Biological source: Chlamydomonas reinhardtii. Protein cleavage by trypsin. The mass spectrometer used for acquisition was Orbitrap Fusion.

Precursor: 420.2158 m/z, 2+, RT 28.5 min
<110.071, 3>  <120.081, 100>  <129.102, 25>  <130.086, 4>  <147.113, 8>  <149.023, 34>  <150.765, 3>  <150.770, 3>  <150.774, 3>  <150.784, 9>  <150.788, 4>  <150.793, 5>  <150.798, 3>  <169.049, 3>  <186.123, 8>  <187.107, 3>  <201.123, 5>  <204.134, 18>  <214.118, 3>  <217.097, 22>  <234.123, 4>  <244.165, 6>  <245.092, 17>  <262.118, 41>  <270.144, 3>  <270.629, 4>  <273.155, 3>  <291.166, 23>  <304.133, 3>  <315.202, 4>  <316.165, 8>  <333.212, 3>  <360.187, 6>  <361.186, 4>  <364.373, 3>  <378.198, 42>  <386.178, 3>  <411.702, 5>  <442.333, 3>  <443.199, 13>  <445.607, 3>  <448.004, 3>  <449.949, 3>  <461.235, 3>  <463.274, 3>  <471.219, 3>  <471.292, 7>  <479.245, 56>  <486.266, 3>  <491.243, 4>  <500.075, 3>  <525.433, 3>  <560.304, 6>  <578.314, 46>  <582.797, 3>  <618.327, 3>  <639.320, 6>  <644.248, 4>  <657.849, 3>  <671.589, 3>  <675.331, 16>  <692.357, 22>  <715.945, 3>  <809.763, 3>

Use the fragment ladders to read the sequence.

The 2+ precursor ion, m/z 420.2158, has neutral mass 838.417 Da.

In the y series, reading runs from the C-terminus and begins at water plus a proton (19.018):
y1 147.113: +128.095 = K
y2 204.134: +57.021 = G
y3 291.166: +87.032 = S
y4 378.198: +87.032 = S
y5 479.245: +101.047 = T
y6 578.314: +99.069 = V
y7 692.357: +114.043 = N
Delta (MH+ - last y): 147.07 = F

b ions: N-terminus first, starting mass one proton (1.007):
b2 262.118: +261.111 = a gap (could be F + N, in either order)
b3 361.186: +99.068 = V

Match: FNVTSSGK, calculated mass 838.418 Da.

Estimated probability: 0.99
Matched peaks: 147.113 y1, 204.134 y2, 291.166 y3, 378.198 y4, 479.245 y5, 578.314 y6, 692.357 y7, 262.118 b2, 361.186 b3, 129.102 y1-H2O, 130.086 y1-NH3, 186.123 y2-H2O, 187.107 y2-NH3, 273.155 y3-H2O, 360.187 y4-H2O, 461.235 y5-H2O, 560.304 y6-H2O, 675.331 y7-NH3, 245.092 b2-NH3, 234.123 a2, 411.702 precursor-NH3++, 201.123 int VT, 214.118 int NV, 120.081 immonium F